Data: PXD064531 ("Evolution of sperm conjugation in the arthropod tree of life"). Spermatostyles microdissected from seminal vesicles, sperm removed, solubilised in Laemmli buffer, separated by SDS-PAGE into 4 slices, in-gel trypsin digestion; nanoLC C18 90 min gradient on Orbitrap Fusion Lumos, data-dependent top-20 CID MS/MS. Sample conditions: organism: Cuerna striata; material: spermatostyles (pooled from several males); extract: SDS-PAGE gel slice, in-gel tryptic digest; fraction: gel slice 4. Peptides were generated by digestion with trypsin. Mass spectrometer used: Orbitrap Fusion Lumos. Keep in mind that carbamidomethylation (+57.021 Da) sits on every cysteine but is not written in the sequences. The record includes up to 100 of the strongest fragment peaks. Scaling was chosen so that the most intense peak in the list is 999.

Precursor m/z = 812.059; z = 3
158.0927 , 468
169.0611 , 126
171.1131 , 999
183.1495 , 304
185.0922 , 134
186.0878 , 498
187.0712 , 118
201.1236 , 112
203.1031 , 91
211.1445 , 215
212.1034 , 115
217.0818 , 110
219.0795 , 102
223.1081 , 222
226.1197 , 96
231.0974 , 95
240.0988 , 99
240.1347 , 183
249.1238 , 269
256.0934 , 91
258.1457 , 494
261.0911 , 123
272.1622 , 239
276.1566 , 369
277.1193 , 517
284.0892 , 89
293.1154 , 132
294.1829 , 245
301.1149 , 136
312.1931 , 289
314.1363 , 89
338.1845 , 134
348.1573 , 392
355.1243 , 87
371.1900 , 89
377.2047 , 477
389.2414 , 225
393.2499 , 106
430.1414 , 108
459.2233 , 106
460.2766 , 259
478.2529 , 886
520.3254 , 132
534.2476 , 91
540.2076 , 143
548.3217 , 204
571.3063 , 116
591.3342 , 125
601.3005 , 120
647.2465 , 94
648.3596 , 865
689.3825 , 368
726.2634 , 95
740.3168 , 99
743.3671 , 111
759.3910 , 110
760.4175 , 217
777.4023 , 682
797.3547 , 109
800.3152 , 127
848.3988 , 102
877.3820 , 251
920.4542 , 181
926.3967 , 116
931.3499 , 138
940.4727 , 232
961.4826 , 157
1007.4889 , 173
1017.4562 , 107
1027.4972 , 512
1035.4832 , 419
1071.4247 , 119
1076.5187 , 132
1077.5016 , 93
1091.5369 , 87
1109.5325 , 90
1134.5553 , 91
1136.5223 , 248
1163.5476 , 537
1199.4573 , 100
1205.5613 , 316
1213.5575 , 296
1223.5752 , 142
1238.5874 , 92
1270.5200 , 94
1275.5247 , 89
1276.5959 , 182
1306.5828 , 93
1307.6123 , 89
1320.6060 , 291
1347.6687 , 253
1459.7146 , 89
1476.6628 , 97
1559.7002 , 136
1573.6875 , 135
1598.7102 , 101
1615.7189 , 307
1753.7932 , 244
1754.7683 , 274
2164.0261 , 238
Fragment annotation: 276.1566 is y2, 377.2047 is y3, 478.2529 is y4, 591.3342 is y5, 648.3596 is y6, 777.4023 is y7, 940.4727 is y8, 1027.4972 is y9, 1213.5575 is y11, 1615.7189 is y15, 171.1131 is b2, 272.1622 is b3, 258.1457 is y2-H2O, 759.3910 is y7-H2O, 294.1829 is int(TPI-H2O), 312.1931 is int(TPI), 338.1845 is int(TVH), 548.3217 is int(PITVH)
Interpretation: AVTPITVHGTEDGESYEGITTEK (confidence 0.99)
Monoisotopic mass: 2433.1547 Da
Cleavages seen: 12 of 22
Protein: CHK kinase-like domain-containing protein (g.38513, A0A1B6F250)
Location: 344-366
Precursor neutral mass: 2433.155 Da